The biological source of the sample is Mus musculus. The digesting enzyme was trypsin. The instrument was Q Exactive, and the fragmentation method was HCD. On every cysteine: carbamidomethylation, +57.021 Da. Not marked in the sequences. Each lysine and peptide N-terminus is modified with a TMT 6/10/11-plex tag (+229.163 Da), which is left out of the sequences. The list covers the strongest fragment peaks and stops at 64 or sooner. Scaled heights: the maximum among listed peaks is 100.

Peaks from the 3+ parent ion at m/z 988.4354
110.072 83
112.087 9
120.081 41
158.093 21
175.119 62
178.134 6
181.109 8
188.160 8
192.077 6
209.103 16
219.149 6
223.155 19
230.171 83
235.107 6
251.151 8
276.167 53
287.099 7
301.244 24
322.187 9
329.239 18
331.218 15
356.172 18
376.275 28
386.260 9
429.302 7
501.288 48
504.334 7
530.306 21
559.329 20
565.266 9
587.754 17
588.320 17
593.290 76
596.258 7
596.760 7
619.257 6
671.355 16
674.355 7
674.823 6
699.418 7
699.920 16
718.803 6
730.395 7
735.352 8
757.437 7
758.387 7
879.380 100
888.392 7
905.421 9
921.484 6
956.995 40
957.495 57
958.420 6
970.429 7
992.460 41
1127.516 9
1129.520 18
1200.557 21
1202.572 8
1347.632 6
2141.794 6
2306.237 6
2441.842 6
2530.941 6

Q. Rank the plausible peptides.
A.
1) VGDSM(ox)SM(ox)GNDFDVFAHIGNDTSETR: very strong, 99%

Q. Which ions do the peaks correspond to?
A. 110.07 [imm H], 112.09 [imm R-NH3], 120.08 [imm F], 158.09 [y1-NH3], 175.12 [y1], 181.11 [internal AH-CO], 209.10 [internal AH], 223.16 [internal HI-CO], 230.17 [cleaved tag], 251.15 [internal HI], 276.17 [y2], 287.10 [internal GND], 301.24 [a1], 322.19 [internal AHI], 329.24 [b1], 356.17 [internal FAH], 386.26 [b2], 501.29 [b3], 565.27 [y10 2+], 588.32 [b4], 593.29 [y5], 671.36 [b5-CH4SO], 735.35 [b5], 758.39 [b6-CH4SO], 879.38 [y8], 905.42 [b7-CH4SO], 992.46 [y9], 1129.52 [y10], 1200.56 [y11], 1347.63 [y12]